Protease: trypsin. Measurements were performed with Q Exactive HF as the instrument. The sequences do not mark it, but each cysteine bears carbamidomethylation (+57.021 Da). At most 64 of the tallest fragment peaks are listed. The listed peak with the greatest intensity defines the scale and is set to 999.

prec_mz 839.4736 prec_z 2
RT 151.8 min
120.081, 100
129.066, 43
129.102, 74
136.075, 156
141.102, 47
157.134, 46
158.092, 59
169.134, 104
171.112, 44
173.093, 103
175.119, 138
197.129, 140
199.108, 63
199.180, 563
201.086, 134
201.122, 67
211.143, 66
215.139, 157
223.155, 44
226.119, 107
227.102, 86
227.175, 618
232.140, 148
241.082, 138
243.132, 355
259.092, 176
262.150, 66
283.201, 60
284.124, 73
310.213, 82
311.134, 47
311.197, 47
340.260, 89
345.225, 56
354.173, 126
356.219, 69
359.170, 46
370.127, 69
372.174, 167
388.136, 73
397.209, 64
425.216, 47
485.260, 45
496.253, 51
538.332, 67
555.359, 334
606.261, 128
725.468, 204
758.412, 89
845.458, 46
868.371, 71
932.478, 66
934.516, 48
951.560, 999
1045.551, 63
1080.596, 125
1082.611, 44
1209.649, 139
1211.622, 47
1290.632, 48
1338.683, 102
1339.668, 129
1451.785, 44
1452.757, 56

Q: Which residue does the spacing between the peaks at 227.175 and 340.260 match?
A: They sit 113.085 apart, and that matches leucine or isoleucine (L/I) (residue mass 113.084).

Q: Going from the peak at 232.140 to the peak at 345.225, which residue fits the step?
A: The interval measures 113.085 and matches leucine or isoleucine (L/I), residue mass 113.084.

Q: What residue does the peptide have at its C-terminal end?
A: R, arginine.

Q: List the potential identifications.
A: LLLEEEPEGLPLIGR
Reliability: firm, 99%
Other candidates: none

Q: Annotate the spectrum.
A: 951.560 = y9, 227.175 = b2, 199.180 = a2, 243.132 = internal LE, 555.359 = y5, 725.468 = y7, 259.092 = internal EE, 372.174 = internal LEE, 215.139 = internal LE-CO, 232.140 = y2, 1209.649 = y11, 241.082 = internal EE-H2O, 175.119 = y1, 1080.596 = y10, 1338.683 = y12, 340.260 = b3, 227.102 = internal EP, 388.136 = internal EEE, 284.124 = internal PEG, 356.219 = internal LLE, 370.127 = internal EEE-H2O, 538.332 = y5-NH3, 211.143 = internal LP, 397.209 = internal PEGL, 199.108 = internal EP-CO, 158.092 = y1-NH3, 345.225 = y3, 485.260 = internal LLEE, 1451.785 = y13, 171.112 = internal GL